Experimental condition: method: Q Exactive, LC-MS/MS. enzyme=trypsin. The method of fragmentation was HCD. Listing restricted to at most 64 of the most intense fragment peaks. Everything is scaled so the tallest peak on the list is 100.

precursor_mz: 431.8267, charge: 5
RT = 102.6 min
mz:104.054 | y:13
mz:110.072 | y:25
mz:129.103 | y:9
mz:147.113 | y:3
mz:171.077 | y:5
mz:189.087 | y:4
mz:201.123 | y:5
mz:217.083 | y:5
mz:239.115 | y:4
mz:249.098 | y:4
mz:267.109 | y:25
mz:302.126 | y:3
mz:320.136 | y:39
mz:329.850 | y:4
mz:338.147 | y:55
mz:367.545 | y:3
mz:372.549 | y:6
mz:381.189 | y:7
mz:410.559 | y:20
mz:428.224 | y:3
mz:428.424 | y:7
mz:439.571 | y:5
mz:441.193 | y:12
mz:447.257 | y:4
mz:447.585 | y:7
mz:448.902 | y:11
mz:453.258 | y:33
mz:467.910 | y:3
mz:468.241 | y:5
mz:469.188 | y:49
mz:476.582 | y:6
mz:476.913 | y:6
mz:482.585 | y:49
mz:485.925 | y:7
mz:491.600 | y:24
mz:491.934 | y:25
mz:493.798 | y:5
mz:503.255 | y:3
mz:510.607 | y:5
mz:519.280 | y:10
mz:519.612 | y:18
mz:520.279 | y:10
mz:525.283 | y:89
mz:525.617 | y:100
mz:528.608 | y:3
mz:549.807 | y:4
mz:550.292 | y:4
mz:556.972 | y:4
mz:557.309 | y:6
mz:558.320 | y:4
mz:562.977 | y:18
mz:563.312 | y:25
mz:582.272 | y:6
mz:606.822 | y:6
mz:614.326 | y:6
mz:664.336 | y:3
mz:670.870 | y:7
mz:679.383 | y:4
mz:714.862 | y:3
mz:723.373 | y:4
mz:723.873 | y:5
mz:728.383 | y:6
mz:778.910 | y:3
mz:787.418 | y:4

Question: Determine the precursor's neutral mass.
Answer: 2154.097 Da, i.e. (m/z − 1.00728) × 5.

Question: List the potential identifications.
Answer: HEAMITDLEERLRREEK
Confidence: 99%

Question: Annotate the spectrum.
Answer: 525.617 y12+++ isotope, 525.283 y12+++, 338.147 b3+, 469.188 b4+, 320.136 b3-H2O+, 453.258 y10+++, 267.109 b2+, 563.312 y13+++ isotope, 110.072 Imm-H, 491.934 y11+++ isotope, 491.600 y11+++, 562.977 y13+++, 104.054 Imm-M, 441.193 a4+, 129.103 y1-H2O+, 670.870 y10-NH3++, 428.424 prec-NH3^5, 728.383 y11-NH3++, 582.272 b5+, 372.549 y8+++, 614.326 y9-NH3++, 217.083 internal TD, 493.798 y7++, 239.115 a2+, 549.807 y8-NH3++, 189.087 internal TD-CO, 249.098 b2-H2O+, 558.320 y8++, 679.383 y10++, 787.418 y12++, 147.113 y1+, 778.910 y12-NH3++, 428.224 prec-H2O^5

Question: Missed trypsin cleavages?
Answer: 3 missed: after R11, R13 and R14.

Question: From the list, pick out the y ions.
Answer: y1, y7, y8, y10, y11, y12 and y13.

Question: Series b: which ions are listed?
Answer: b2, b3, b4 and b5.